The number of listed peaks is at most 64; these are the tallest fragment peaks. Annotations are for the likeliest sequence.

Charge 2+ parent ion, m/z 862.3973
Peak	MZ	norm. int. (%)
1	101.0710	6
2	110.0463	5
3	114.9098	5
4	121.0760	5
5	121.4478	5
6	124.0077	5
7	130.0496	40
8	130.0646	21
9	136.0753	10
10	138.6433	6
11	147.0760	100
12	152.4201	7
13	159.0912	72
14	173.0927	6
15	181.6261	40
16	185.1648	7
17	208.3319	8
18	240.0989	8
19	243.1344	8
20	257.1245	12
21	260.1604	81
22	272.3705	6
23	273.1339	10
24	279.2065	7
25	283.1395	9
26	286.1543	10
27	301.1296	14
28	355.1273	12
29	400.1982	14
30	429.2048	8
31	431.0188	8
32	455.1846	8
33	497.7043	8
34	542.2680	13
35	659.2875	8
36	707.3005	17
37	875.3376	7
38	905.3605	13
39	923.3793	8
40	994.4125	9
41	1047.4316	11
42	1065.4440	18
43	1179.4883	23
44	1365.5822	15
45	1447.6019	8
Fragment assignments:
  147.0760 y1
  260.1604 y2
  173.0927 b2
  429.2048 b4
  707.3005 b6
  923.3793 b8
  994.4125 b9
  1065.4440 b10
  1179.4883 b11
  1365.5822 b12
  130.0496 y1-17
  243.1344 y2-17
  283.1395 b3-18
  905.3605 b8-18
  1047.4316 b10-18
  1447.6019 b13-17
  257.1245 internal QQ
  273.1339 internal NW-28
  286.1543 internal WV
  301.1296 internal NW
  400.1982 internal NWV
  101.0710 Imm-Q
  136.0753 Imm-Y
  159.0912 Imm-W
Possible sequences:
* ATQQDYSEAANWVIQ | 0.99
Modifications: none
Precursor error: -2.8 ppm
Observed mass: 1722.780 Da
Order not fixed by the main ion series: A1-T2, D5-Y6, S7-E8

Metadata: The origin of the sample is Arabidopsis thaliana. Experimental condition: genotype: DCS2 overexpression (YFP tag); treatment: immunoprecipitation bait DCS2 (YFP tag). Digestion enzyme: trypsin. Fragment spectra were generated by HCD and measured on Orbitrap Fusion.